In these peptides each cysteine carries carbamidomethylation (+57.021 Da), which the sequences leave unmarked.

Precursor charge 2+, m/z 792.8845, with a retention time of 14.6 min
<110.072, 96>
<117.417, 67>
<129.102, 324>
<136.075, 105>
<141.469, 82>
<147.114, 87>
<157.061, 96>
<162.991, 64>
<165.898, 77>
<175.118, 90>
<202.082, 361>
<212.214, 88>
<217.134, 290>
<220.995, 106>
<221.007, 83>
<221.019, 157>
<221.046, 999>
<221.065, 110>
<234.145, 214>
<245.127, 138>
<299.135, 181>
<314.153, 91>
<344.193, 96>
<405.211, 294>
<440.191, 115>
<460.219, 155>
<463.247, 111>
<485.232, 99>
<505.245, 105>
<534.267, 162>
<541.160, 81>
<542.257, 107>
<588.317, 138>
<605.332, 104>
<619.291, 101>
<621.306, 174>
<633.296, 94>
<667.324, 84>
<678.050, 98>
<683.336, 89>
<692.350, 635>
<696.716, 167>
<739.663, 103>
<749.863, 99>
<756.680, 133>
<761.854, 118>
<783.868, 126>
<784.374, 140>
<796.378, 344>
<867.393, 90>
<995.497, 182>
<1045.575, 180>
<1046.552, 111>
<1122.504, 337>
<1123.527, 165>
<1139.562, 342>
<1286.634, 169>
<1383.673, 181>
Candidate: SNPFGSAKPVDTQSK with a sodium ion in place of a proton (+21.982 Da); the site is not settled (0.90)
Protein's organism: Saccharomyces cerevisiae
Precursor neutral mass: 1583.754 Da
Fragment annotation: 129.10 y1-H2O; 147.11 y1; 202.08 b2; 234.15 y2; 299.14 b3; 344.19 y3-H2O; 460.22 int PFGSA; 463.25 y4; 667.32 b13-H2O^2; 683.34 y13-H2O^2; 692.35 y13^2; 783.87 p-H2O^2; 784.37 p-NH3^2; 796.38 y7; 995.50 y9; 1122.50 b11; 1139.56 y11; 1286.63 y12; 1383.67 y13

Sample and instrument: The sample material stems from Saccharomyces cerevisiae. Conditions of this sample: strain: BY4741; material: anti-HA immunoprecipitate of cell lysate; genotype: wild type; treatment: anti-HA immunoprecipitation; medium: YPD; extract: in-gel tryptic digest. The proteins had been digested by trypsin. Instrument: Q Exactive HF; fragmentation: HCD.